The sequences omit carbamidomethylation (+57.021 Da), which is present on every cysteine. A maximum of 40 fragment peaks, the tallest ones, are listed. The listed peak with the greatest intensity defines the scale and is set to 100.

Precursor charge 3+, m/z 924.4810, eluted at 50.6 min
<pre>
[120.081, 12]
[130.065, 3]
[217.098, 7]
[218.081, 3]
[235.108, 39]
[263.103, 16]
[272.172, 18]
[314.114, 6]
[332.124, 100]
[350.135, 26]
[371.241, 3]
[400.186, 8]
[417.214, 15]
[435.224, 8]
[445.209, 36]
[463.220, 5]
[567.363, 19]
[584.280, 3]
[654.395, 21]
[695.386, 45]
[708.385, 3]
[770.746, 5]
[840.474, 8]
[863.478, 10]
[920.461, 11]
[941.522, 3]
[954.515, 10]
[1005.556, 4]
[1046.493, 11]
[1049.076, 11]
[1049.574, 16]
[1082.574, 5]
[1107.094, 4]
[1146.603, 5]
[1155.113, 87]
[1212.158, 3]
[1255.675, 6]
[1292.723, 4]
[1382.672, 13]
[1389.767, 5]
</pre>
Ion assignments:
y2 +PR: 272.172
y3 +V: 371.241
y5 +PV: 567.363
y6 +S: 654.395
y7 +W: 840.474
y8 +N: 954.515
y9 +Q: 1082.574
y11 +PL: 1292.723
y12 +P: 1389.767
y12++: 695.386
y16++: 863.478
y17++ +R: 941.522
y19++ +GA: 1005.556
y20++ +S: 1049.076
y22++ +PD: 1155.113
b2 +N[Deamidated]F: 263.103
b3 +S: 350.135
b4 +L: 463.220
b10: 1046.493
b14: 1382.672
y22-NH3++: 1146.603
b3-H2O: 332.124
b4-H2O: 445.209
a2: 235.108
a4: 435.224
int. PDSGAR: 584.280
immonium F: 120.081
y20++ iso1: 1049.574
Best match: N[Deamidated]FSLPDSGARPPAAPPLQNWSPVVPR
Confidence: 99%
Formula: C126H191N35O36; Calculated monoisotopic mass: 2770.4191 Da; Precursor mass error: +0.7 ppm; Bond coverage: 16 of 25; Protein: KN motif and ankyrin repeat domain-containing protein 4 (KANK4, Q5T7N3); Taxon: Homo sapiens; Order not fixed by the main ion series: N1-F2, P5-D6, G8-A9, P11-A14, P16-L17, P22-V23, P25-R26

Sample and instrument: The sample was sourced from Homo sapiens. Digested with trypsin. Fragmentation technique: HCD.